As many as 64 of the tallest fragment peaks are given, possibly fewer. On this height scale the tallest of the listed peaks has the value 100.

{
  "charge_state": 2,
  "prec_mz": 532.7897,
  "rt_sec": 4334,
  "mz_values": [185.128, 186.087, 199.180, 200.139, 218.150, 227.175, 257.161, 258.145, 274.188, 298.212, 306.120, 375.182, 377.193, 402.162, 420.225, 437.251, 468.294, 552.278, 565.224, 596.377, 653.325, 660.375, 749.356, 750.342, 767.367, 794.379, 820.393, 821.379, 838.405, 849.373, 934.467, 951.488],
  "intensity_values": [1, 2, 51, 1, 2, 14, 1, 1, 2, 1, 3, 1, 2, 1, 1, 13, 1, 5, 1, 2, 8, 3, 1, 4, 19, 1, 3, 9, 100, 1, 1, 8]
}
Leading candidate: LIANTDYVR (prob. 99%)
PTMs: none | Error: -1.3 ppm
Interpreted peaks:
internal-IA: 185.128
internal-AN: 186.087
a2: 199.180
b2: 227.175
y2-NH3: 257.161
y2: 274.188
b3: 298.212
y6-H2O 2+: 375.182
internal-ANTD: 402.162
y3-NH3: 420.225
y3: 437.251
y4: 552.278
y5: 653.325
y6-H2O: 749.356
y6-NH3: 750.342
y6: 767.367
y7-H2O: 820.393
y7-NH3: 821.379
y7: 838.405
y8-NH3: 934.467
y8: 951.488

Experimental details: The sample analysed here came from Chlorobaculum tepidum TLS. Recorded for this sample: material: whole cell lysate; time: 40 hours post incubation. Enzyme used for proteolysis: trypsin. Method used for fragmentation: HCD.